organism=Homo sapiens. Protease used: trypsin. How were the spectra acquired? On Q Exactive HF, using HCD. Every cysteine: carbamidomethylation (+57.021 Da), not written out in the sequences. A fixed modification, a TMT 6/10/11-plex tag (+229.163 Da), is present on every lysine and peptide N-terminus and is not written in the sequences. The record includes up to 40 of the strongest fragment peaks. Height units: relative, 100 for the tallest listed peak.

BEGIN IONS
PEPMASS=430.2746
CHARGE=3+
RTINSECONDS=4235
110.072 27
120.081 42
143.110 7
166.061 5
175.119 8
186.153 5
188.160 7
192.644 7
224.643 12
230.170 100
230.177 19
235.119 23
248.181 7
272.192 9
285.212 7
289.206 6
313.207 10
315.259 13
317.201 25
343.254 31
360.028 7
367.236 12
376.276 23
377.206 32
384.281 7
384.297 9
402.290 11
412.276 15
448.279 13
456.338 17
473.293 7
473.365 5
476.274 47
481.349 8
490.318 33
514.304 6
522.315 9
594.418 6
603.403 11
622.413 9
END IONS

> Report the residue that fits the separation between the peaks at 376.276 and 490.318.
The interval measures 114.042 and matches asparagine (N), residue mass 114.043.

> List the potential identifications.
M[+15.9949]VPLLNK (confidence 0.99)

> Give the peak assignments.
230.170 -> intact tag, 376.276 -> y1, 377.206 -> b1, 412.276 -> b2-CH4SO, 448.279 -> a2, 473.293 -> y2-NH3, 476.274 -> b2, 490.318 -> y2, 603.403 -> y3, 622.413 -> b4-CH4SO

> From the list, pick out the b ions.
b1 and b2.

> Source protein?
Junction plakoglobin (JUP, P14923), residues 273 to 279.

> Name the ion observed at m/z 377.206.
Assignment for m/z 377.206: b1, i.e. the first residue (M), charge 1+.